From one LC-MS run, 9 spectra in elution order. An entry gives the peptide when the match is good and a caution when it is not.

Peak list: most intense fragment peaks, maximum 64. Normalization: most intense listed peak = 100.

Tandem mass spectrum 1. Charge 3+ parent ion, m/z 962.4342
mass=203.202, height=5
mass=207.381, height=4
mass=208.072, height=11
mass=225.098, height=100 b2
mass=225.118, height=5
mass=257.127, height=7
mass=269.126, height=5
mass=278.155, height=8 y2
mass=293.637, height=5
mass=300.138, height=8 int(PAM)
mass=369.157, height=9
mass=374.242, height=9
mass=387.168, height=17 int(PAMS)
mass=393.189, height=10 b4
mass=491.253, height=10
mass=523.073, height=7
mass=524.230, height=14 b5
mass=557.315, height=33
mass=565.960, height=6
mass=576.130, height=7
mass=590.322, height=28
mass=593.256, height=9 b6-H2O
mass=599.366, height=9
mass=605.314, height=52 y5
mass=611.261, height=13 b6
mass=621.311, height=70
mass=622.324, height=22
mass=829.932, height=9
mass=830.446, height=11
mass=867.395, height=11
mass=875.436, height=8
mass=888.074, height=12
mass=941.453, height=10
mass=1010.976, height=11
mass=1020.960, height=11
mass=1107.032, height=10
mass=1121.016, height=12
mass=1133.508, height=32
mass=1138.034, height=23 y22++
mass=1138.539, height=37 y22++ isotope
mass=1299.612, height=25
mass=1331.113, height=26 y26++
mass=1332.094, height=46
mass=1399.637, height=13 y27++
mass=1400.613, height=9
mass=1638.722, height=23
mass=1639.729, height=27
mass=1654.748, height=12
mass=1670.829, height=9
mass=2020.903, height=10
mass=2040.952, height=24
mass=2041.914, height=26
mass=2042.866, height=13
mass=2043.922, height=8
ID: SHPAMSPGTPGPTMGRSQGSPM[Oxidation]DPMVMK
Probability correct: 35%
Close rivals: SHPAMSPGTPGPTMGRSQGSPMDPM[Oxidation]VMK 30%; SHPAMSPGTPGPTM[Oxidation]GRSQGSPMDPMVMK 20%

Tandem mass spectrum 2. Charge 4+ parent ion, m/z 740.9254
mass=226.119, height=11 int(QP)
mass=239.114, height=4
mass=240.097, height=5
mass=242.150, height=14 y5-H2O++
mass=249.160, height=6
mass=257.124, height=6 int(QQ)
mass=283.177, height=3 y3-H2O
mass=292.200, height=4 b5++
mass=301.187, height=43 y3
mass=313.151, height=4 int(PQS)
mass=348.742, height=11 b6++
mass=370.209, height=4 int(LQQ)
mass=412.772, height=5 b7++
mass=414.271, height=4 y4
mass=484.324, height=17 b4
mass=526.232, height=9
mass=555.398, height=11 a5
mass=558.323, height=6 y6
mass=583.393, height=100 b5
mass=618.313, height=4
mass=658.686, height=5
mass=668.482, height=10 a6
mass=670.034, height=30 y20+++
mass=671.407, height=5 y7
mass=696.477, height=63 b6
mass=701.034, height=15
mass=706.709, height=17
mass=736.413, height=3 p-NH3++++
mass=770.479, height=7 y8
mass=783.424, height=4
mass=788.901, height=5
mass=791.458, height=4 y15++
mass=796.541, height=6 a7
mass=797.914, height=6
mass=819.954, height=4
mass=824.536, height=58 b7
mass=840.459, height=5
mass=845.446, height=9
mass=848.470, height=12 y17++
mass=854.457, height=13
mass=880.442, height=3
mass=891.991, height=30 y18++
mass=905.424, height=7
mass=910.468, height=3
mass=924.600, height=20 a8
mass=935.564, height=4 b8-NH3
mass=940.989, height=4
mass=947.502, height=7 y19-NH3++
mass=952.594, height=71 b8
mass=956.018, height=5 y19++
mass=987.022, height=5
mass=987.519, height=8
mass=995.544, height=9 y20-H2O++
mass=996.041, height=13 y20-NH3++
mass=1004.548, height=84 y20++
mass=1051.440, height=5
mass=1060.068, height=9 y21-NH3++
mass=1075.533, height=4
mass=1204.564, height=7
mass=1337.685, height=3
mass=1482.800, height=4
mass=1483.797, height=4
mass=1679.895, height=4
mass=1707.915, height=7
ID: RITLVLQQPQSGGPQGHRHVVLGSLPGK with an M+1 precursor
Probability correct: 90%

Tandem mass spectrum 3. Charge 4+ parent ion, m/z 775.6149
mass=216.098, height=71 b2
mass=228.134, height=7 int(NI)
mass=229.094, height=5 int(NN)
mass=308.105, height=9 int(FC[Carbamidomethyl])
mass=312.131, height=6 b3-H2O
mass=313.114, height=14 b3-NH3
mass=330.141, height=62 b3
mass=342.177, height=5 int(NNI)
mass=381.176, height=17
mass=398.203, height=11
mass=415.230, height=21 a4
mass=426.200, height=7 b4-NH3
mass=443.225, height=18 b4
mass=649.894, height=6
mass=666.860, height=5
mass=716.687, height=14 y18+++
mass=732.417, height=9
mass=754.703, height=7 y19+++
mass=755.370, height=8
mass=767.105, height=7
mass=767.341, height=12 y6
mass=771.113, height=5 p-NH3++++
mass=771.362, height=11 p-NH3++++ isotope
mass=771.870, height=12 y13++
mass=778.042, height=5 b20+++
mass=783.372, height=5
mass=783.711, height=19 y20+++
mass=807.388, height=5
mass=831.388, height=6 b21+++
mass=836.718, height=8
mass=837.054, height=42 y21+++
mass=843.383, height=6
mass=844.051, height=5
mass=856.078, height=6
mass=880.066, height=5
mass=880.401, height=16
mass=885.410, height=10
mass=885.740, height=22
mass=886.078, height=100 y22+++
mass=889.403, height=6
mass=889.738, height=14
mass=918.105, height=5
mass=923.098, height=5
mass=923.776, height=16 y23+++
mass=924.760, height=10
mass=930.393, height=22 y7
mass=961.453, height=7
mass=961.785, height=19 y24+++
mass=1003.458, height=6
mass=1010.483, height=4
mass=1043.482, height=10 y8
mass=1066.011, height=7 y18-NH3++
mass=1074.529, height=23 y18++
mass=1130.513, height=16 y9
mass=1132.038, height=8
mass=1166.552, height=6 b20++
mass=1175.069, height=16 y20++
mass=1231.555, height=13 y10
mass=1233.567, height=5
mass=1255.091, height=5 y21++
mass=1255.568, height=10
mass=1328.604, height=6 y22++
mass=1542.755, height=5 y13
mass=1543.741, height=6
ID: TNNIFC[Carbamidomethyl]SNPNHRTPTLTSIYC[Carbamidomethyl]RGC[Carbamidomethyl]SK with an M+1 precursor
Probability correct: 85%

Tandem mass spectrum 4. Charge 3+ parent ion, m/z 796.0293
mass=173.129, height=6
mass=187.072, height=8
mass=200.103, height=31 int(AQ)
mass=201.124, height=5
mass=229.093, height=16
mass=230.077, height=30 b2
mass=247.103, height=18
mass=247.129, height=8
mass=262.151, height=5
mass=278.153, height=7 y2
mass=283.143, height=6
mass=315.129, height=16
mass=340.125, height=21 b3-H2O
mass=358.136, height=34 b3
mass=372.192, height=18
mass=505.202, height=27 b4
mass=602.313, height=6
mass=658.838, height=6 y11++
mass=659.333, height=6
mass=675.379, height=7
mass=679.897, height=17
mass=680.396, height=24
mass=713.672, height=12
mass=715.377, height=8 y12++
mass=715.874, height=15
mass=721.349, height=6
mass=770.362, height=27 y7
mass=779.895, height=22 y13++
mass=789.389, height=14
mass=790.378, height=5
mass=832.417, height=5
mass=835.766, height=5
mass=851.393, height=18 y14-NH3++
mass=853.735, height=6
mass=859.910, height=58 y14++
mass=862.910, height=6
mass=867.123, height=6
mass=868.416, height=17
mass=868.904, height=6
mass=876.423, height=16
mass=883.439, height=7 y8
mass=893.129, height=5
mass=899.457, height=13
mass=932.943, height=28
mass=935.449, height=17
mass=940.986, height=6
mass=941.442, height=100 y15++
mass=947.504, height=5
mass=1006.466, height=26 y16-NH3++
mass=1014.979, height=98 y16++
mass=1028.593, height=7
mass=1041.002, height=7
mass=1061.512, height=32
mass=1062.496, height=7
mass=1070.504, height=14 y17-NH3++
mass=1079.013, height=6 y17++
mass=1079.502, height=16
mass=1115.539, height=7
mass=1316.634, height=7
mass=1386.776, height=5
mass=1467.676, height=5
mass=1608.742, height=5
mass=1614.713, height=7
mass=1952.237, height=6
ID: [Carbamyl]-DAQFYC[Carbamidomethyl]ELNYRLPSGNHMK
Probability correct: 99%

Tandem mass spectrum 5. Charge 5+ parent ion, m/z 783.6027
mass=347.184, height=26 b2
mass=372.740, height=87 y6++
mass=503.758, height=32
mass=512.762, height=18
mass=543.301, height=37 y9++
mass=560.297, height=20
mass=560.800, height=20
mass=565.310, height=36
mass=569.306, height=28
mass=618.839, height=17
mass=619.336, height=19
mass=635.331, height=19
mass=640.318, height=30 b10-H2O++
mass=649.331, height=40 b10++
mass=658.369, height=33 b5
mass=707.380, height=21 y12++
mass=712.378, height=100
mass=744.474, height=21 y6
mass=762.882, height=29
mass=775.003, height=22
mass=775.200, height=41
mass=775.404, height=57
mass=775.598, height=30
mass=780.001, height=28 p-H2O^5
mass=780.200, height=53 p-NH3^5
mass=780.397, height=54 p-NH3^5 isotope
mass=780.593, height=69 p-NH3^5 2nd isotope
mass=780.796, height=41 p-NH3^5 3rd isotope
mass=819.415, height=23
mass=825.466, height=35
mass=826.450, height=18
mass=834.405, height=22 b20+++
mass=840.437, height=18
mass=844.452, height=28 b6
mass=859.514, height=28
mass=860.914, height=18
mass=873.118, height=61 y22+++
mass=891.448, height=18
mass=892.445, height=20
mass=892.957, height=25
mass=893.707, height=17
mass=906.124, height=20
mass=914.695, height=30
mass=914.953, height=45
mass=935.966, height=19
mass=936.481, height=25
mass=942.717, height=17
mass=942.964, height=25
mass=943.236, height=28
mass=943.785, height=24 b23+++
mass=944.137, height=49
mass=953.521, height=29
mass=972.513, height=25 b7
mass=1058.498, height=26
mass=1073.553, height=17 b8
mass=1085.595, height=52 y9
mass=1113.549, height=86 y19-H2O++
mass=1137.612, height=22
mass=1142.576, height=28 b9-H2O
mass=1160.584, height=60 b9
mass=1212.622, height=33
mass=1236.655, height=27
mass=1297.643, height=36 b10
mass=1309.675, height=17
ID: [Carbamyl]-FRPLTWQTSHPYILADRMEDLTNPEDIRTNIK
Probability correct: 90%

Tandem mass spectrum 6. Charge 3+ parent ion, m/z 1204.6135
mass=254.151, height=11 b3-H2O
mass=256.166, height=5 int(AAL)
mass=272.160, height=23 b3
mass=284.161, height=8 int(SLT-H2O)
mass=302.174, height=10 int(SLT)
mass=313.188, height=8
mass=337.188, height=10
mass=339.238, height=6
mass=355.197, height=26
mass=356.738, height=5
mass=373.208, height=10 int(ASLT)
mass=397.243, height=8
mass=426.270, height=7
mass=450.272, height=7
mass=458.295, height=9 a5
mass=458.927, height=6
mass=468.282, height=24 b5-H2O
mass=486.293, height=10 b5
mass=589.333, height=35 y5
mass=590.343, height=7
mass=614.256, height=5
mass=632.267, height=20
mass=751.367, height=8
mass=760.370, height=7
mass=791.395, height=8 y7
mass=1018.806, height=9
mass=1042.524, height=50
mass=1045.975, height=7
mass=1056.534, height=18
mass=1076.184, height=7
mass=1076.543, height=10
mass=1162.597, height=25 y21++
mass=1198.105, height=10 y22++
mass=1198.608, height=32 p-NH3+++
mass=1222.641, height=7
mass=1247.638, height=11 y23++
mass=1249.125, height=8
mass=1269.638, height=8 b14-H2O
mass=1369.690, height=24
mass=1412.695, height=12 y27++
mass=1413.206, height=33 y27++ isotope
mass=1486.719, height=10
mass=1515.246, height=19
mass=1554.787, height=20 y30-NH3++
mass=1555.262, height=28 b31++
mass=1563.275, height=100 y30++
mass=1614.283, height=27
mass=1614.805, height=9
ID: LASLTPGFSGADVANVC[Carbamidomethyl]NEAALIAARHLSDSINQK with an M+1 precursor
Probability correct: 70%
Close rivals: LASLTPGFSGADVANVC[Carbamidomethyl]N[Deamidated]EAALIAARHLSDSINQK 20%

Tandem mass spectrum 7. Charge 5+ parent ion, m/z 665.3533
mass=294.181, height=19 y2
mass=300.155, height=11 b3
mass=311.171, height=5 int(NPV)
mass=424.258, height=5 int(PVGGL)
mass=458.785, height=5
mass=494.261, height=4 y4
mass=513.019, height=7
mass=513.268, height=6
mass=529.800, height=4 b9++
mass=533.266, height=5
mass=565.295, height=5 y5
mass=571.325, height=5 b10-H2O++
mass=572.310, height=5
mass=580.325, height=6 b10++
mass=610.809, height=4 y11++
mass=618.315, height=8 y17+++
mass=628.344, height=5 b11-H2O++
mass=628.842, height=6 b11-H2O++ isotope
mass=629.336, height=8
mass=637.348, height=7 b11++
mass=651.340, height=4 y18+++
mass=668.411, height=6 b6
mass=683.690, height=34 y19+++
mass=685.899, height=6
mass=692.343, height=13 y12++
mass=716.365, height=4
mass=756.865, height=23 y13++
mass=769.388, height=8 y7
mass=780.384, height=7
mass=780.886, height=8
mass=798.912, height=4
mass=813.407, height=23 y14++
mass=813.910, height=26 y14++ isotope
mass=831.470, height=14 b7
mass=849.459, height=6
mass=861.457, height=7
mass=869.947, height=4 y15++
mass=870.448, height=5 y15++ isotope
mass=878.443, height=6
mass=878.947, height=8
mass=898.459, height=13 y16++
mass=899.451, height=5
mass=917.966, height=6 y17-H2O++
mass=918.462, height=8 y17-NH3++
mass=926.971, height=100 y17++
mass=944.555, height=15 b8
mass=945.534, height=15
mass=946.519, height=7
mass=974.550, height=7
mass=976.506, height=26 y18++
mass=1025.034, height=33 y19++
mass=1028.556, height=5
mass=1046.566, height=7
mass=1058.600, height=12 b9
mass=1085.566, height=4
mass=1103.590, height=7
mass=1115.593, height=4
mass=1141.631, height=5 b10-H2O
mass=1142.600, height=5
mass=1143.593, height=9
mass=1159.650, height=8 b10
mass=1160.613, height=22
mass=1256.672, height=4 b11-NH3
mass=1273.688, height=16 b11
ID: IGELVRYLNTNPVGGLLEYARSHGFAAEFK with an M+1 precursor
Probability correct: 90%

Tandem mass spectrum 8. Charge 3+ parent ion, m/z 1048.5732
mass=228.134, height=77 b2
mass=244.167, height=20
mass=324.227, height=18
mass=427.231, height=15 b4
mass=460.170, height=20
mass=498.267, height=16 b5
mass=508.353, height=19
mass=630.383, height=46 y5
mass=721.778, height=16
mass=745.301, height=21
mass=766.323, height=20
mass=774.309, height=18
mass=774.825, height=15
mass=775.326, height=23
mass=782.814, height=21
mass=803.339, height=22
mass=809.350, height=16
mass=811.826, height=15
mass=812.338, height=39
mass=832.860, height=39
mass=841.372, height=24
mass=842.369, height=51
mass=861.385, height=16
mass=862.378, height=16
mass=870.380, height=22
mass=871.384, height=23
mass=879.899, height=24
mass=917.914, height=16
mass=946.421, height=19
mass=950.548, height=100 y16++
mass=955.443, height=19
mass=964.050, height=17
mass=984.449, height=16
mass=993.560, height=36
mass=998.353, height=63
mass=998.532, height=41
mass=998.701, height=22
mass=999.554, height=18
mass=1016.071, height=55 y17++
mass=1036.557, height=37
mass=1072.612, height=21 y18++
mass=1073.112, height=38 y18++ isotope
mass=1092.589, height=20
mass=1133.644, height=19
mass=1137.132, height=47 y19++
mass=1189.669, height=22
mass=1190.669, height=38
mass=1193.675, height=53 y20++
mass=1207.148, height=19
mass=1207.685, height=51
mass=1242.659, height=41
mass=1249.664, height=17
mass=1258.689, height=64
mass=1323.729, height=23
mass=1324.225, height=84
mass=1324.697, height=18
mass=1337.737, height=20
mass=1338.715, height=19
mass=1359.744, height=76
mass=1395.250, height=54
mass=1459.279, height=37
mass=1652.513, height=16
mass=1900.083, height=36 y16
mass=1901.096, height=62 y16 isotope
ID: VQQAAMELELMPFNVLLRTTLDLLQEK
Probability correct: 90%

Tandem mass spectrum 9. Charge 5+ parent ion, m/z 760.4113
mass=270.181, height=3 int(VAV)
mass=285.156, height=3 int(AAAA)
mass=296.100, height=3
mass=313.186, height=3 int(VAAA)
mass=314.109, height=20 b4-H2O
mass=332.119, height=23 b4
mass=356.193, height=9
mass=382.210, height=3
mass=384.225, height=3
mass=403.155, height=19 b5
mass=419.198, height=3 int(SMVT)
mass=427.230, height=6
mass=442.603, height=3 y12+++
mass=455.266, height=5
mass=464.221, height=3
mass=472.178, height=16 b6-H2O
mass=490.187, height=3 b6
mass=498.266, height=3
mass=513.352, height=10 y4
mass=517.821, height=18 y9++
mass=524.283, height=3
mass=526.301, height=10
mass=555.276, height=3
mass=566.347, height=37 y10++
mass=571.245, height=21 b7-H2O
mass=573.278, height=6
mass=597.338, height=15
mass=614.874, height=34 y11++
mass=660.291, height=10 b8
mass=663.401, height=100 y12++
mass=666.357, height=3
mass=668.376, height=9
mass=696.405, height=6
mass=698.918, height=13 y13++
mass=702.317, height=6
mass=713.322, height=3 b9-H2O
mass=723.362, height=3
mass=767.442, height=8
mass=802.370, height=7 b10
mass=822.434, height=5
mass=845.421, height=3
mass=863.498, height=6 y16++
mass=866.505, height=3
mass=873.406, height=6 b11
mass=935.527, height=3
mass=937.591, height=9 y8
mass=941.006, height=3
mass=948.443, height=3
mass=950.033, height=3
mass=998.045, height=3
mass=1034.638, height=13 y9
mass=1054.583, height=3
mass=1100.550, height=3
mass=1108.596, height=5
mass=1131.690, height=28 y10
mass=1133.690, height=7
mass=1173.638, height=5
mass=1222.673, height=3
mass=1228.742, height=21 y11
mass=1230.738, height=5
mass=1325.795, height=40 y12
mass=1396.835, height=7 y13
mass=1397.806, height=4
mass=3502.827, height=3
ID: [Carbamyl]-GSSGASVAAAAAAAVAVVESMVTATEVAPPPPPVEVPIRK
Probability correct: 90%

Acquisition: Organism of origin: Homo sapiens. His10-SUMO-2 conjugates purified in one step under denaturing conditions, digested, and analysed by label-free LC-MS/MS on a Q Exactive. Digestion protease: trypsin. Ions fragmented via HCD.